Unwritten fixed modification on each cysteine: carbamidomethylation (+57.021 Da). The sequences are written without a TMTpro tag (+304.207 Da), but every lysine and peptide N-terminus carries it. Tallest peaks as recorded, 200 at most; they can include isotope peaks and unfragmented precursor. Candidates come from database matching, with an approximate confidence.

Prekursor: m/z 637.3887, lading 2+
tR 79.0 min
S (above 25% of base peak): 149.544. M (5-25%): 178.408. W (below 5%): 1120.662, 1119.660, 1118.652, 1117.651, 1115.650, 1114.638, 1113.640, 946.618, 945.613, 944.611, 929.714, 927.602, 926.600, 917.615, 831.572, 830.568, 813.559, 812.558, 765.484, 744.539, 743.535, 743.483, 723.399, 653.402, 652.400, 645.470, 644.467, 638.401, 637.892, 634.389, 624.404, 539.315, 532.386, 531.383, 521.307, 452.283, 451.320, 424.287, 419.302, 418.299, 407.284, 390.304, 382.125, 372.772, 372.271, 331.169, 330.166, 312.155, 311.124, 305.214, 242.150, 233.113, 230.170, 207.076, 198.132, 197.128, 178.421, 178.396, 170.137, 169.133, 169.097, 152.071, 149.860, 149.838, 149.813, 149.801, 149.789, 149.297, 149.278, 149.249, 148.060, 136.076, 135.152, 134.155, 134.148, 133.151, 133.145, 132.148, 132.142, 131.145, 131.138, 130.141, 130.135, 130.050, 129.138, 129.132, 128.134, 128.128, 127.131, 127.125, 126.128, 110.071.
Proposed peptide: LLIVSNPVD
Probability correct: 80%
Lower-ranked matches: none found
Observed mass: 1272.763 Da
Identified fragments:
m/z 644.467: b3
m/z 531.383: b2
m/z 330.166: y3
m/z 743.535: b4
m/z 418.299: b1
m/z 129.132: reporter ion
m/z 127.131: reporter ion
m/z 130.135: reporter ion
m/z 134.155: reporter ion
m/z 132.142: reporter ion
m/z 944.611: b6
m/z 128.134: reporter ion
m/z 135.152: reporter ion
m/z 331.169: y3 isotope
m/z 129.138: reporter ion
m/z 131.145: reporter ion
m/z 132.148: reporter ion
m/z 812.558: b5-H2O
m/z 127.125: reporter ion
m/z 128.128: reporter ion
m/z 133.151: reporter ion
m/z 134.148: reporter ion
m/z 130.141: reporter ion
m/z 133.145: reporter ion
m/z 926.600: b6-H2O
m/z 830.568: b5
m/z 131.138: reporter ion
m/z 126.128: reporter ion
m/z 419.302: b1 isotope
m/z 233.113: y2
m/z 390.304: a1
m/z 312.155: y3-H2O
m/z 305.214: cleaved tag

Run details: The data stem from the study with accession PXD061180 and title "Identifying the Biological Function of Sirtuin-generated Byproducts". Sample: Homo sapiens. Sample conditions: strain: HCT116; material: cell lysate; extract: soluble fraction after 48-58 °C heat gradient; multiplexed treatments: water control, O-acetyl-ADP-ribose, ADP-ribose, nicotinamide, NAD, AMP (1 mM each). Digestion: trypsin. Fragment spectra were generated by HCD and measured on Orbitrap Fusion Lumos.